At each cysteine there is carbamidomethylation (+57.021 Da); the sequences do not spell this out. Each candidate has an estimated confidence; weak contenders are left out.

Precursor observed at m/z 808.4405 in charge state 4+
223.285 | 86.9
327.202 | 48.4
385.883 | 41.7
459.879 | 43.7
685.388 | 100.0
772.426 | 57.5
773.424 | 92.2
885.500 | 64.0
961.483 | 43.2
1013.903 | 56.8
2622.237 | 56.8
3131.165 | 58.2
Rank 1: NVLDSVIDATLKEVSLEYVEKISPEQIAK, 60%
Ions assigned: 327.20 -> b3, 685.39 -> y6, 772.43 -> y7, 885.50 -> y8

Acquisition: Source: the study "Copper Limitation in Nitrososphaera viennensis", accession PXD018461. Biological source: Nitrososphaera viennensis EN76. Recorded for this sample: strain: EN76; material: cells; treatment: copper limitation (TETA chelator); time: 13 days; extract: TRIzol protein extract. Proteins were cut into peptides with trypsin. The peptides were measured on Q Exactive Plus. Note that fragments of known charge are reported as if singly charged.